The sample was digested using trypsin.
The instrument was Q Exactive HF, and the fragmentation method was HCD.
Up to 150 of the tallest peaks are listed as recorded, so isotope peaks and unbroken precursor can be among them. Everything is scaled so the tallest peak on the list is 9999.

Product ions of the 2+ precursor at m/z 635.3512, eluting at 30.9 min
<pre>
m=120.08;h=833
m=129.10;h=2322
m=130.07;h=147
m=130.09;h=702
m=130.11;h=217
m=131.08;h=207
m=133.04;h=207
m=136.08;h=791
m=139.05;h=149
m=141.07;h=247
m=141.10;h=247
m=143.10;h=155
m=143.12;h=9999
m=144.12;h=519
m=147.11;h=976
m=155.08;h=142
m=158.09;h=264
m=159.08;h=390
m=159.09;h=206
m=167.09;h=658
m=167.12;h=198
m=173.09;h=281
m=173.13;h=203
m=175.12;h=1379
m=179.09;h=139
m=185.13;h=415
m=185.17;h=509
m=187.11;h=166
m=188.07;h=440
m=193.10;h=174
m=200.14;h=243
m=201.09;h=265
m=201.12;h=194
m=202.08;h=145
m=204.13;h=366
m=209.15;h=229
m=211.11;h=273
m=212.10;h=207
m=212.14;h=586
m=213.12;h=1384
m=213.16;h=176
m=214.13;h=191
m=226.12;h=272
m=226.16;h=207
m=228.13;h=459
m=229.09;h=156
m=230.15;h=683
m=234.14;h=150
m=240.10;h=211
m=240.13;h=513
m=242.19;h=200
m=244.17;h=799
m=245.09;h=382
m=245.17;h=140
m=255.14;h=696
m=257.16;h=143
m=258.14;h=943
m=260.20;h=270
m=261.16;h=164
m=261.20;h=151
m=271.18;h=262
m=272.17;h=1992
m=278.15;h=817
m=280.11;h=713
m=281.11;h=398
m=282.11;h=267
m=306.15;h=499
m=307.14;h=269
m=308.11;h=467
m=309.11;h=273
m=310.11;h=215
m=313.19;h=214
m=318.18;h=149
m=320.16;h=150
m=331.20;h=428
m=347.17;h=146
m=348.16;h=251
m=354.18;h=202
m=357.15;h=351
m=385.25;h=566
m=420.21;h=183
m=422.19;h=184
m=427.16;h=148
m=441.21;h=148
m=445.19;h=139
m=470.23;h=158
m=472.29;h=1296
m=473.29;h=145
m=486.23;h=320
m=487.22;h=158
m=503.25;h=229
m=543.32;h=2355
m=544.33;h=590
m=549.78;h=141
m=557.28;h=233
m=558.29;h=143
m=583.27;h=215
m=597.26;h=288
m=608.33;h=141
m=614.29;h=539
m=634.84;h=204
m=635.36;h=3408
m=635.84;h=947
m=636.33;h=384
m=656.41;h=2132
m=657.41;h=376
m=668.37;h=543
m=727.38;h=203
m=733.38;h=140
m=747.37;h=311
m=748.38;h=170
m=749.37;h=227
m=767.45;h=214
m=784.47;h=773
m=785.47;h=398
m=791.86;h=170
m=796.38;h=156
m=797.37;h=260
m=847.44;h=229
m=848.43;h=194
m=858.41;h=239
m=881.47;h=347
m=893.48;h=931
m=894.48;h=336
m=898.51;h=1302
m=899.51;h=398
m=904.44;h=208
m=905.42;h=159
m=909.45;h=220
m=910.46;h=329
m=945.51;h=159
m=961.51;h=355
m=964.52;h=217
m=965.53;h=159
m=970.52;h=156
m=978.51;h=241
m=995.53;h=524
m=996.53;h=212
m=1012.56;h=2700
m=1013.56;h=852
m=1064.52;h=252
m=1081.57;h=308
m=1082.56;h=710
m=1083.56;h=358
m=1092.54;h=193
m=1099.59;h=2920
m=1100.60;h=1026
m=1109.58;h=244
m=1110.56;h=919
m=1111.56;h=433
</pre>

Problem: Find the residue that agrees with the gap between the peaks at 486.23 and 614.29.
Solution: The peaks are 128.06 apart, matching glutamine (Q) with residue mass 128.06.

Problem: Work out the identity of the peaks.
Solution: 175.12 is y1, 272.17 is y2, 385.25 is y3, 472.29 is y4, 543.32 is y5, 656.41 is y6, 784.47 is y7, 898.51 is y8, 1012.56 is y9, 1099.59 is y10, 258.14 is b2, 486.23 is b4, 614.29 is b5, 727.38 is b6, 158.09 is y1-NH3, 255.14 is y2-NH3, 767.45 is y7-NH3, 881.47 is y8-NH3, 995.53 is y9-NH3, 1081.57 is y10-H2O, 1082.56 is y10-NH3, 240.13 is b2-H2O, 354.18 is b3-H2O, 597.26 is b5-NH3, 143.12 is a1, 230.15 is a2, 131.08 is internal-AS-CO, 141.07 is internal-AS-H2O, 159.08 is internal-AS, 173.13 is internal-SL-CO, 185.13 is internal-LA, 201.12 is internal-SL, 202.08 is internal-SN, 229.09 is internal-NN, 313.19 is internal-QLA, 357.15 is internal-NNQ, 470.23 is internal-NNQL, 144.12 is a1+i, 473.29 is y4+i, 544.33 is y5+i, 657.41 is y6+i, 785.47 is y7+i, 899.51 is y8+i, 996.53 is y9-NH3+i, 1013.56 is y9+i, 1083.56 is y10-NH3+i, 1100.60 is y10+i

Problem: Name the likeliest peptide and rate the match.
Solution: [Carbamidomethyl]-LSNNQLASLPR (prob. 0.85); anything else (prob. 0.15)